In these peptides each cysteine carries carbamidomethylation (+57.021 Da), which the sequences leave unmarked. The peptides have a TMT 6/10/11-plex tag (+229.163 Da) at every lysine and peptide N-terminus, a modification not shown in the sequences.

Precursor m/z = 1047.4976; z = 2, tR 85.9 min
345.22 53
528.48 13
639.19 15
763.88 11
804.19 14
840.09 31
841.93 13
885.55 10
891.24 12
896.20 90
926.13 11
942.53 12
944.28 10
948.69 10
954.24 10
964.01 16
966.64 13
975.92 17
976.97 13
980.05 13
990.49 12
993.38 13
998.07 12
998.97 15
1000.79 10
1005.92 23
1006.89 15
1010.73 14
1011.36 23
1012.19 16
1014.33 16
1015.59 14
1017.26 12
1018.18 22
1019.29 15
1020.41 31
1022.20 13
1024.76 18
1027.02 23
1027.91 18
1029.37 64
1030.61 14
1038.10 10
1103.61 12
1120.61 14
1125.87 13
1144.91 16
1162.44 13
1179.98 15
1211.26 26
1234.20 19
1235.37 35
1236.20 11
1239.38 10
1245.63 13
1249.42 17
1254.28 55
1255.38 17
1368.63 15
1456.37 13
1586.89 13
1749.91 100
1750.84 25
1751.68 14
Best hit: unknown

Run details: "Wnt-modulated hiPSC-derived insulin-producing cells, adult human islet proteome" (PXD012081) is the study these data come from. Taxonomy: Homo sapiens. The sample: run type: fraction series; material: hiPSC-derived pancreatic endocrine cells and adult pancreatic islets (mixed in TMT pool); extract: basic pH reversed-phase peptide fraction. Proteolysis: trypsin. These are CID spectra acquired on Orbitrap Fusion. Fragments were measured at unit resolution, so match them within 0.5 m/z.